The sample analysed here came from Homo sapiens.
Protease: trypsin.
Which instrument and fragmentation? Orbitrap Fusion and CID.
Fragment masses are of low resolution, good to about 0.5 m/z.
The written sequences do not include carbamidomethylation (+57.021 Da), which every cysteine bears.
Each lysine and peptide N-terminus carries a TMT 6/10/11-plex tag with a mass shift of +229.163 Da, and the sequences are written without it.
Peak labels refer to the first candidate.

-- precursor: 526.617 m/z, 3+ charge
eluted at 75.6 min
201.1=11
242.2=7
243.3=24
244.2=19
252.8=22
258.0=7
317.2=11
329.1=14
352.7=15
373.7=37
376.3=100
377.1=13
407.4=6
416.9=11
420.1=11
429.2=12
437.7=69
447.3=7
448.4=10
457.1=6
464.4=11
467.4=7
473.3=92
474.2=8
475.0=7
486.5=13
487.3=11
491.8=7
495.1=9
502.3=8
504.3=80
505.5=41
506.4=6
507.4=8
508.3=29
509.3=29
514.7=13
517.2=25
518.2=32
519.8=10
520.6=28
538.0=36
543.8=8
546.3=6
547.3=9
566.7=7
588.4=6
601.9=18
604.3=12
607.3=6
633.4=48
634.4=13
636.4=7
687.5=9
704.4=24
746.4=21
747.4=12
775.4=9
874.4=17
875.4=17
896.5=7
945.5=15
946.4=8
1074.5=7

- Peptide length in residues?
  9 residues.

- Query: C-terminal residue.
  Lysine, written K.

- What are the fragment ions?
  y1 +K (376.3) | y2 +Q (504.3) | y2++ (252.8) | y3 +E (633.4) | y4 +A (704.4) | y4++ (352.7) | y5++ +Q (416.9) | b4 (746.4) | b4++ (373.7) | b5 +Q (874.4) | b5++ (437.7) | b7 +AE (1074.5) | b7++ (538.0) | b8++ +Q (601.9) | y3++ or b3++ (317.2) | b6-H2O++ or y6-H2O++ (464.4) | y6++ or b6++ (473.3) | b6 or y6 (945.5) | precursor-H2O+++ (520.6) | y1 13C (377.1) | y3 13C (634.4) | b4 13C (747.4)

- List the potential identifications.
  1) CDQLQAEQK - 99%

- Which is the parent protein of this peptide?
  Tax1-binding protein 1 (TAX1BP1, Q86VP1), residues 196 to 204.